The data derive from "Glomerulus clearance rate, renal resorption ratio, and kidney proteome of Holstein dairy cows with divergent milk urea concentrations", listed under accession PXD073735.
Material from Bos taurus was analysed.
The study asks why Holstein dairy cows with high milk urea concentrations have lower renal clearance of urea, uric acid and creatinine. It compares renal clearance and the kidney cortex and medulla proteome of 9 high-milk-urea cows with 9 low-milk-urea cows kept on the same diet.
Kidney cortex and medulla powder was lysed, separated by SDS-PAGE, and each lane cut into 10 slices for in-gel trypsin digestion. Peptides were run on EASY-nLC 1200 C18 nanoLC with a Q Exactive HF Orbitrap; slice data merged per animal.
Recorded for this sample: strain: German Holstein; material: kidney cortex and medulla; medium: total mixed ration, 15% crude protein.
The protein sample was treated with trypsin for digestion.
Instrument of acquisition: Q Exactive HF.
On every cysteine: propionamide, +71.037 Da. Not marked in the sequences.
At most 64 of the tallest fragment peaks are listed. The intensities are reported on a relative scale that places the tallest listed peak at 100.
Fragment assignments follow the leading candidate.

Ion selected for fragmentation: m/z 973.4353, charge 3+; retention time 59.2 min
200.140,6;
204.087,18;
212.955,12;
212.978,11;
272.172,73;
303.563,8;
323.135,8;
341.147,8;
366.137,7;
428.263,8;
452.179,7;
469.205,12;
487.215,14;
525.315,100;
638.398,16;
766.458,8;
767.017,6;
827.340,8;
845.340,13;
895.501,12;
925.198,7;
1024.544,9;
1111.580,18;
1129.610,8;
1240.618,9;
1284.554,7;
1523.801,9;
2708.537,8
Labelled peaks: 272.172 y2, 341.147 b4-H2O, 428.263 y4, 469.205 b5-H2O, 487.215 b5, 525.315 y5, 638.398 y6, 766.458 y7, 827.340 b8-H2O, 845.340 b8, 895.501 y8, 1024.544 y9, 1111.580 y10, 1240.618 y11
First choice: EAGTQPSCPEETETFESEEQLPGVPR
ID confidence: very likely, 90%
Modified residues: only the fixed ones
Backbone bonds with an ion: 11 of 25
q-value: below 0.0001
Protein match: Transferrin receptor protein 1 (TFRC, A0AAA9U1C1)
Residues: 140-165